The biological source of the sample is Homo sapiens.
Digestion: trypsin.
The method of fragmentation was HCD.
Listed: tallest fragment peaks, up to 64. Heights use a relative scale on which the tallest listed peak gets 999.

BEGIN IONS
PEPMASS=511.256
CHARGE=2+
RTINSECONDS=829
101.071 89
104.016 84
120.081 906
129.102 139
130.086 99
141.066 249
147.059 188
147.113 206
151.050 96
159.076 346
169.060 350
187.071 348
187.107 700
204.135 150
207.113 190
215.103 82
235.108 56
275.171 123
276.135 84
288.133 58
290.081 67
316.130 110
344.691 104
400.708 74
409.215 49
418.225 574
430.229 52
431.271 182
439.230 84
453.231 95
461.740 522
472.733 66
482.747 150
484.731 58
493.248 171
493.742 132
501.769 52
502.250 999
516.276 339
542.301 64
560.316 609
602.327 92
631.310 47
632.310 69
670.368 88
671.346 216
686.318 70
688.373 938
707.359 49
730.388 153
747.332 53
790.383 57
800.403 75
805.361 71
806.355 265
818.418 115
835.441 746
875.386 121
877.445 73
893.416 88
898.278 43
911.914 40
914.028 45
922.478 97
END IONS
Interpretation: (ac)-GSFQERAGK - confident
Modified residues: acetylation on the N-terminus
Chemical formula: C43H68N14O15
Matched intensity: 73%
Cleavages seen: 8 of 8
Species: Homo sapiens
Residues the ladder does not order: none
Peak identities: 101.071 -> imm(Q); 120.081 -> imm(F); 129.102 -> y1-H2O; 130.086 -> y1-NH3; 147.113 -> y1; 159.076 -> a2; 169.060 -> b2-H2O; 187.071 -> b2; 187.107 -> y2-NH3; 204.135 -> y2; 207.113 -> int SF-CO; 235.108 -> int SF; 275.171 -> y3; 276.135 -> int FQ; 316.130 -> b3-H2O; 344.691 -> y6(2+); 409.215 -> y7-H2O(2+); 418.225 -> y7(2+); 431.271 -> y4; 453.231 -> y8-NH3(2+); 461.740 -> y8(2+); 502.250 -> precursor-H2O(2+); 542.301 -> y5-H2O; 560.316 -> y5; 670.368 -> y6-H2O; 671.346 -> y6-NH3; 688.373 -> y6; 818.418 -> y7-NH3; 835.441 -> y7; 922.478 -> y8